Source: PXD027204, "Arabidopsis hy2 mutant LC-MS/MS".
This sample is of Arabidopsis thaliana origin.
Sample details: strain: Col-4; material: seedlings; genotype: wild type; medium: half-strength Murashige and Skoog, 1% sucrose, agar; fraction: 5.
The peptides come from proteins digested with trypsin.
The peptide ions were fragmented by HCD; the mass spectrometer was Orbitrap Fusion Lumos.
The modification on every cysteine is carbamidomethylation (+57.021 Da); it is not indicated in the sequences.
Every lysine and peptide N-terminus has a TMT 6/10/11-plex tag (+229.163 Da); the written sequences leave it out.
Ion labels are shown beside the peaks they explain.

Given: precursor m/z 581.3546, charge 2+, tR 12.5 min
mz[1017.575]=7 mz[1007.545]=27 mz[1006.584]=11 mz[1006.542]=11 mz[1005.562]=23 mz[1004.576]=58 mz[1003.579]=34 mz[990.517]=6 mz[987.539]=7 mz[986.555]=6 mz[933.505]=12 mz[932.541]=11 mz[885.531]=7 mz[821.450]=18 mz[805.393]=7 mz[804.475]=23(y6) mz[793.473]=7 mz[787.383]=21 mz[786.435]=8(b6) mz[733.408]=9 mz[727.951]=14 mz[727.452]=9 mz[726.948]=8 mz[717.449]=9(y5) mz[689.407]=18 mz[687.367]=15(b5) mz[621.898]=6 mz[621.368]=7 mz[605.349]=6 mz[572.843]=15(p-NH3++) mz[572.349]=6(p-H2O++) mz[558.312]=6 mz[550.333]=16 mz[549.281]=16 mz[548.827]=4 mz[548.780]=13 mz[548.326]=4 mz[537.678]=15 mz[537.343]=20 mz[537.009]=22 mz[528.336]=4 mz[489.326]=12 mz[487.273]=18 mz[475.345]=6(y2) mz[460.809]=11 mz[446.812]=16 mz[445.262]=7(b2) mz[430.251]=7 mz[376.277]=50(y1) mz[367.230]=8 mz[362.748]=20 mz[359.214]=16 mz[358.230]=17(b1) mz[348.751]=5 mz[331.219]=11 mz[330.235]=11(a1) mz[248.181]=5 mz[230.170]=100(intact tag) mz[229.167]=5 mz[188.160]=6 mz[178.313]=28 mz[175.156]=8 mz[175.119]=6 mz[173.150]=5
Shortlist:
* QSGGQVK, probability 0.95
PTMs: only the fixed ones | Molecular formula: C44[13C]8H90N12[15N]2O15 | Explained intensity: 29% | Backbone bonds with an ion: 4 of 6 | Residues the ladder does not order: G3-Q5